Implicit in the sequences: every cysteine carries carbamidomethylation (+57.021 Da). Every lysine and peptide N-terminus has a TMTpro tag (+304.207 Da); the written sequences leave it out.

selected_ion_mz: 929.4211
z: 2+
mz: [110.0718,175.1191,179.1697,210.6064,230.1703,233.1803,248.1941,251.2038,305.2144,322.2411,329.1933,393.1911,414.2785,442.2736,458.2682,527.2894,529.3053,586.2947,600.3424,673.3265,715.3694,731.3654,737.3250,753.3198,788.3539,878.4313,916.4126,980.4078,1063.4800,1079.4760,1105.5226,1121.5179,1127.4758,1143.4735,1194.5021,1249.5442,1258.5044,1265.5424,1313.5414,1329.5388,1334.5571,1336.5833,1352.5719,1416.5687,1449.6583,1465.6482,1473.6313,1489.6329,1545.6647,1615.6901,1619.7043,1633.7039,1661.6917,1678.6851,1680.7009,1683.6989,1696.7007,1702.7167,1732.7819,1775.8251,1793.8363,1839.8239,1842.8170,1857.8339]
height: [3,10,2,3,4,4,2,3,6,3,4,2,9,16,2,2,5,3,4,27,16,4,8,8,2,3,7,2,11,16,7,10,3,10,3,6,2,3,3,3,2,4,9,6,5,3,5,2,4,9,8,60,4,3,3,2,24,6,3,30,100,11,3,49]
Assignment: unknown

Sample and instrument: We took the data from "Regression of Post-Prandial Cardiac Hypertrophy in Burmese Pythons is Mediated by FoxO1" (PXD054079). The biological source of the sample is Python bivittatus. Sample conditions: material: heart ventricle tissue; mixed: pooled feeding timepoints (TMT multiplex). Peptides were produced with trypsin as the protease. Mass spectrometer: Q Exactive HF-X. Where isotope peaks gave a fragment's charge, it was converted to its singly charged m/z.